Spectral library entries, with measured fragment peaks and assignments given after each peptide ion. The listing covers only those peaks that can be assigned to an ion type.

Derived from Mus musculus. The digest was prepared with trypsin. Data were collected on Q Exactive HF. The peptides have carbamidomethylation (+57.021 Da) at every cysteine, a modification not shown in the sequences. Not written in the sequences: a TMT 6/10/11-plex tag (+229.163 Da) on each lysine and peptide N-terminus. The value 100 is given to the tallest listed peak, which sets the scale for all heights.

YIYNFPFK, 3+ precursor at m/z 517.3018
120.0812 100 imm(F)
136.0760 35 imm(Y)
230.1706 48 whole tag
310.7025 7 y3++
365.2393 11 a1
376.2763 45 y1
393.2341 46 b1
478.3236 12 a2
506.3187 52 b2
523.3453 47 y2
620.3986 33 y3
641.3874 7 a3
669.3824 30 b3
755.4302 9 a4
767.4643 8 y4
783.4260 26 b4
Estimated confidence: 99%

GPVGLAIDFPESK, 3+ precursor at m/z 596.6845
102.0555 4 imm(E)
120.0812 84 imm(F)
157.1337 12 int LA-CO
185.1286 11 int LA
199.1081 20 int PE-CO
227.1028 15 int PE
229.1187 7 int ID
230.1704 56 whole tag
287.1920 15 b1
300.1559 7 int AID
336.2000 5 y4-H2O++
345.2054 22 y4++
376.2761 35 y1
455.3181 17 a3
463.3082 76 y2
483.3133 18 b3
540.3351 100 b4
574.3407 10 y3-H2O
592.3513 54 y3
625.4246 36 a5
653.4198 80 b5
671.3973 11 y4-H2O
689.4041 77 y4
696.4615 13 a6
724.4568 77 b6
836.4722 8 y5
837.5463 7 b7
951.4975 5 y6
952.5695 46 b8
Estimated confidence: 99%

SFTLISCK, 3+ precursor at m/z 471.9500
120.0812 11 imm(F)
133.0433 4 imm(C(cam))
230.1704 48 whole tag
268.6572 5 y2++
289.2080 6 a1
317.2024 23 b1
376.2760 56 y1
436.2764 13 a2
464.2714 38 b2
536.3071 27 y2
537.3238 25 a3
547.3071 34 b3-H2O
565.3192 100 b3
623.3394 62 y3
650.4083 20 a4
660.3933 10 b4-H2O
678.4033 36 b4
736.4222 5 y4
Estimated confidence: 90%